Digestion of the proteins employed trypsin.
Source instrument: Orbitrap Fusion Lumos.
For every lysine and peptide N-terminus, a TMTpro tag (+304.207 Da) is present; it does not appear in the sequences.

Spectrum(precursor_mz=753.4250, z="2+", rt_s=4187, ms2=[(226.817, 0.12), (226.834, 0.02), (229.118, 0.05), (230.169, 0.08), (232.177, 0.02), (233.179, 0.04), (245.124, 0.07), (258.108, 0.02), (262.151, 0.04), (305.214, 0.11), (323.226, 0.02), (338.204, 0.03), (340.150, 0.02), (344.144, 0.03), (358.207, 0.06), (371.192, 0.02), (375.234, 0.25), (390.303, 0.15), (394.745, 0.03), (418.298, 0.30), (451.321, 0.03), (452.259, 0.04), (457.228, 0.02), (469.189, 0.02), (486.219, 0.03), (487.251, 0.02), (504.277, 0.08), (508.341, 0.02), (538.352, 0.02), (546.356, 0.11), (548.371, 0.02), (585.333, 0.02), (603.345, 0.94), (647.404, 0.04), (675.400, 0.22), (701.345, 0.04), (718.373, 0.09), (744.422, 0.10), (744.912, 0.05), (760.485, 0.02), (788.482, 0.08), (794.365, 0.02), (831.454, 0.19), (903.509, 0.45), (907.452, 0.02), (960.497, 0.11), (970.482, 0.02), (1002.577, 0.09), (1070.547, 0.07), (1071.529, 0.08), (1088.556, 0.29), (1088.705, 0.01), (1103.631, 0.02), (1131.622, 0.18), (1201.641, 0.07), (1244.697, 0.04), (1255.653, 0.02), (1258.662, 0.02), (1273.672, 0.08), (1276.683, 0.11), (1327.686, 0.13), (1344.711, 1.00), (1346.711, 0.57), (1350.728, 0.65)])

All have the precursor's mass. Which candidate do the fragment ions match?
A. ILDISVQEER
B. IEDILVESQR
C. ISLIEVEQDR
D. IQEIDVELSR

D: IQEIDVELSR. Count of matched b and y ions: 2 for A, 2 for B, 2 for C and 16 for D.

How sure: firm
Peak annotations:
262.151 y2
375.234 y3
504.277 y4
603.345 y5
718.373 y6
831.454 y7
960.497 y8
1088.556 y9
418.298 b1
546.356 b2
675.400 b3
788.482 b4
903.509 b5
1002.577 b6
1131.622 b7
1244.697 b8
245.124 y2-NH3
358.207 y3-NH3
487.251 y4-NH3
585.333 y5-H2O
701.345 y6-NH3
1070.547 y9-H2O
1071.529 y9-NH3
390.303 a1
647.404 a3
760.485 a4
1103.631 a7
744.422 prec-H2O^2
744.912 prec-NH3^2
229.118 ID internal
258.108 QE internal
344.144 DVE internal
371.192 QEI internal
457.228 EIDV internal
486.219 QEID internal
305.214 tag ion